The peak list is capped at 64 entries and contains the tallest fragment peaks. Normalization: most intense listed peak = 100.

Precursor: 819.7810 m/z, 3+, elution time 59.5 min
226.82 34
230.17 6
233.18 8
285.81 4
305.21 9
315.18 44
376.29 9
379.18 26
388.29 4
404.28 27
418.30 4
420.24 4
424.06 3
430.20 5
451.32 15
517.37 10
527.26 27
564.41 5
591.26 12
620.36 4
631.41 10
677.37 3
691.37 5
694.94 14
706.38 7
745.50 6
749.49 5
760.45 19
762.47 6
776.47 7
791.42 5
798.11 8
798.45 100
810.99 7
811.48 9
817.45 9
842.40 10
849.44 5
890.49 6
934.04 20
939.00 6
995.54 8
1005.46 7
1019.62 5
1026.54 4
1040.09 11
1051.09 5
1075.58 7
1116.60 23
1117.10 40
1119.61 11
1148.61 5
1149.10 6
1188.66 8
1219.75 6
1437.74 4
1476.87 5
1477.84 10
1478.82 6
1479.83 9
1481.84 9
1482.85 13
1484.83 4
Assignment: [+304.2071]-VINEPVK[+304.2071]YSVEPN[+0.9840]GM[+15.9949]R 99%
PTMs: a TMTpro tag on the N-terminus, a TMTpro tag on K7, deamidation on N13 and oxidation on M15
Formula: C96[13C]14H179N23[15N]4O33S
Calculated monoisotopic mass: 2456.3230 Da
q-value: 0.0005
Measured neutral mass: 2456.321 Da
Residues whose order the peaks leave open: P5-K7, S9-E11, P12-N13, G14-R16
Labelled peaks:
- y3, 379.18
- y5, 591.26
- y12^2+, 849.44
- b1, 404.28
- b2, 517.37
- b3, 631.41
- b4, 760.45
- b7^2+, 694.94
- b8^2+, 776.47
- b11^2+, 934.04
- b13^2+, 1040.09
- y3-CH4SO, 315.18
- y4-CH4SO, 430.20
- y5-CH4SO, 527.26
- y8-CH4SO, 842.40
- y9-CH4SO, 1005.46
- y12-CH4SO^2+, 817.45
- b9-H2O^2+, 810.99
- b9-NH3^2+, 811.48
- a1, 376.29
- precursor-CH4SO^3+, 798.45
- cleaved tag, 305.21

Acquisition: For digestion, trypsin was used. The instrument in this experiment was Orbitrap Fusion Lumos.